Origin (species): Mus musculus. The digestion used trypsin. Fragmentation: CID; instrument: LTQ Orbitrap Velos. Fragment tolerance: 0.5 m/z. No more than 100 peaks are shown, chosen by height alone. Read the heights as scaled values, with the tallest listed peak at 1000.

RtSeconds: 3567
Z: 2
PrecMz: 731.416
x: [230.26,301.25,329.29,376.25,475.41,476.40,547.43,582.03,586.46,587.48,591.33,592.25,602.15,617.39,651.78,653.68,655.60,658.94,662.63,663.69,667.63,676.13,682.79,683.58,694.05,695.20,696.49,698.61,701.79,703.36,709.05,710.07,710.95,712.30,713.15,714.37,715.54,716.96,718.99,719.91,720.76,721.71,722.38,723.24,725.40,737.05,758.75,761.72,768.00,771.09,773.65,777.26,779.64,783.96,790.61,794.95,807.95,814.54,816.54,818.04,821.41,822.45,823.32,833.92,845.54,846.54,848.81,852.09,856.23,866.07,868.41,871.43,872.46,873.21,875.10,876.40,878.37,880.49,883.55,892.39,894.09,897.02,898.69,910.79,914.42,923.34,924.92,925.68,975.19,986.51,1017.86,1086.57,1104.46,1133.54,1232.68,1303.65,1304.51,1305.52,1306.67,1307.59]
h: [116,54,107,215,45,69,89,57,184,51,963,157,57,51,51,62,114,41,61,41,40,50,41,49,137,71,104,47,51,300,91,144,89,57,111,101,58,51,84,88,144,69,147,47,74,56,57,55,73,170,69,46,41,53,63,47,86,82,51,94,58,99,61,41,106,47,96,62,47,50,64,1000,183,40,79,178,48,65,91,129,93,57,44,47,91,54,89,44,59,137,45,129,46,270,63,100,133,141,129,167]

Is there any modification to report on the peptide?
Yes, the peptide carries a TMT 6/10/11-plex tag on the N-terminus, N-ethylmaleimide on C5 and a TMT 6/10/11-plex tag on K8.

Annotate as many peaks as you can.
376.25: y1 +K[TMT6plex]
586.46: y3 +PL
814.54: y4 +C[Nethylmaleimide]
871.43: y5 +G
986.51: y6 +D
1133.54: y7 +F
329.29: b1 +[TMT6plex]-V
476.40: b2 +F
591.33: b3 +D
876.40: b5 +GC[Nethylmaleimide]
1086.57: b7 +PL
301.25: a1
722.38: precursor-H2O 2+
587.48: y3 13C
592.25: b3 13C
872.46: y5 13C

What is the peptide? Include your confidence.
[TMT6plex]-VFDGC[Nethylmaleimide]PLK[TMT6plex]
ID confidence: secure, 99%
Close rivals: n/a

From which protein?
Mitogen-activated protein kinase kinase kinase kinase 5 (Map4k5, Q8BPM2), residues 502 to 509.

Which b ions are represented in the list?
b1, b2, b3, b5 and b7.

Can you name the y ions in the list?
y1, y3, y4, y5, y6 and y7.